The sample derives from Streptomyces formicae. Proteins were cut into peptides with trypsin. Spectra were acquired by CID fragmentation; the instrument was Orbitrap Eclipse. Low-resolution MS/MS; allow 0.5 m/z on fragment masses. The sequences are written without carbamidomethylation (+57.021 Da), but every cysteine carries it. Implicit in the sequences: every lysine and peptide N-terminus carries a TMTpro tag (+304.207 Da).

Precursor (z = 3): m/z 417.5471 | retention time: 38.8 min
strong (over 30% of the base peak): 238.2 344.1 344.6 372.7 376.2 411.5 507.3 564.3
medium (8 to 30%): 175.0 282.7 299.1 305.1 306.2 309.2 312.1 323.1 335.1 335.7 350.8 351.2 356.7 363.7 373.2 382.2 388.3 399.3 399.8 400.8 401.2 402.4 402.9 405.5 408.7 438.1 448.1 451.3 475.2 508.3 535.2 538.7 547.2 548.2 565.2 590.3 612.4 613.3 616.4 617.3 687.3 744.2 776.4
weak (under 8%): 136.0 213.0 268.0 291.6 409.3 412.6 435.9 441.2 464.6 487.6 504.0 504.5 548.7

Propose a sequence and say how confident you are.
AMGPDYHR - 99%

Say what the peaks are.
{"136.0": "imm Y", "175.0": "y1", "238.2": "y3++", "312.1": "y2", "344.1": "y5++", "372.7": "y6++", "376.2": "b1", "411.5": "precursor-H2O+++", "438.1": "y7++", "475.2": "y3", "507.3": "b2", "508.3": "b2 iso1", "538.7": "b7++", "564.3": "b3", "565.2": "b3 iso1", "590.3": "y4", "687.3": "y5", "744.2": "y6", "776.4": "b5"}

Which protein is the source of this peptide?
Peptidyl-tRNA hydrolase (pth, A0A291QA45), residues 133 to 140.

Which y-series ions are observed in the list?
y1, y2, y3, y4, y5, y6 and y7.